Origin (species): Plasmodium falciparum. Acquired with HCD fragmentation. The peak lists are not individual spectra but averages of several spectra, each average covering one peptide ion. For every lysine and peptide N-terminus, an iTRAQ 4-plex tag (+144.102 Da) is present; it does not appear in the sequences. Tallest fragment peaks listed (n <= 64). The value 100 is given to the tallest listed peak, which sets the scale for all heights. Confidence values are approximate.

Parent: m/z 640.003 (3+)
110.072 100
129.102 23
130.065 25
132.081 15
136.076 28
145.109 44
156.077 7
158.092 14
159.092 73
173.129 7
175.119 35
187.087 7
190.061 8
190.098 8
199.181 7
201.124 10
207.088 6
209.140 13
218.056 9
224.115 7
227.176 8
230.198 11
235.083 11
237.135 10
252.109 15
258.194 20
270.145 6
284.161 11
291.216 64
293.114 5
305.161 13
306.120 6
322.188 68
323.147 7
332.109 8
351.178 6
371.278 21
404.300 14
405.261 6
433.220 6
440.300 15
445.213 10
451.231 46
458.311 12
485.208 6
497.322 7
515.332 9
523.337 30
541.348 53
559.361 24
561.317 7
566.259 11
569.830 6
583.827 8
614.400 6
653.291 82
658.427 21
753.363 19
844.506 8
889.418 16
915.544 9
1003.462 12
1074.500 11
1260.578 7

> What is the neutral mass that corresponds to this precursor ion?
M = (m/z − 1.00728) × 3 = 1916.987 Da.

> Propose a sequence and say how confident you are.
ILSTVWANHVSDEFR
ID confidence: 0.99

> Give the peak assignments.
{"110.072": "imm(H)", "145.109": "intact tag", "158.092": "y1-NH3", "159.092": "imm(W)", "173.129": "int LS-CO", "175.119": "y1", "201.124": "int LS", "209.140": "int HV-CO", "224.115": "int NH-CO", "230.198": "a1", "237.135": "int HV", "252.109": "int NH", "258.194": "b1", "305.161": "y2-NH3", "322.188": "y2", "323.147": "int ANH", "332.109": "int SDE", "351.178": "int NHV", "371.278": "b2", "433.220": "y3-H2O", "440.300": "b3-H2O", "445.213": "y7++", "451.231": "y3", "458.311": "b3", "541.348": "b4-H2O", "559.361": "b4", "566.259": "y4", "583.827": "b9++", "653.291": "y5", "658.427": "b5", "844.506": "b6", "889.418": "y7", "915.544": "b7", "1003.462": "y8", "1074.500": "y9", "1260.578": "y10"}